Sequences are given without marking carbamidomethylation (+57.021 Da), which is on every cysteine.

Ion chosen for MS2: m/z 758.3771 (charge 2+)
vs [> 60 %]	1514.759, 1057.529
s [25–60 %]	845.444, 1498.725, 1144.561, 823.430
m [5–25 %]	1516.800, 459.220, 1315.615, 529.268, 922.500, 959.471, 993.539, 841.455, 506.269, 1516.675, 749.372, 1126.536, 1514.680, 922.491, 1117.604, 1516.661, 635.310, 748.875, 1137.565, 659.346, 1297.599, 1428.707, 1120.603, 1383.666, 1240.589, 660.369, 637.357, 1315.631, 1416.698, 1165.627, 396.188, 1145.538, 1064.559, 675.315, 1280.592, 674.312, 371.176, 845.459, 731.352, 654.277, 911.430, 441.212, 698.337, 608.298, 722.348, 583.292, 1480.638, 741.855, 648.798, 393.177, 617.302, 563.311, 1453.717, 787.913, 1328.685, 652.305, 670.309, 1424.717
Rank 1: SLGNSPDPLELMDK (confident)
Mods: none
Matched intensity: 37%
Bonds covered: 8 of 13
Protein's organism: Chryseobacterium nematophagum
Measured neutral mass: 1514.740 Da
Order taken from the database: G3-N4, P6-D7, P8-L9, M12-K14
What each peak is: 393.177 is y3 | 441.212 is b5-H2O | 459.220 is b5 | 506.269 is y4 | 529.268 is y9++ | 617.302 is y5-H2O | 635.310 is y5 | 654.277 is b7-NH3 | 749.372 is parent-H2O++ | 845.444 is y7 | 1057.529 is y9 | 1126.536 is y10-H2O | 1144.561 is y10 | 1240.589 is y11-H2O | 1297.599 is y12-H2O | 1315.615 is y12 | 1428.707 is y13

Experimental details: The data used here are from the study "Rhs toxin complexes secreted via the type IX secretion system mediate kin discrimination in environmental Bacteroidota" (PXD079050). Sampled organism(s): Chryseobacterium nematophagum. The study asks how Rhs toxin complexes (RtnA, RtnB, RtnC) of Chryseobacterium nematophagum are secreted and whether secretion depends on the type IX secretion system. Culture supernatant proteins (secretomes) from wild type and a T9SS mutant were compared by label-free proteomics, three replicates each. The sample: material: culture supernatant (secreted proteins); time: overnight culture; extract: TCA precipitation. Digest: trypsin. Spectra from timsTOF HT.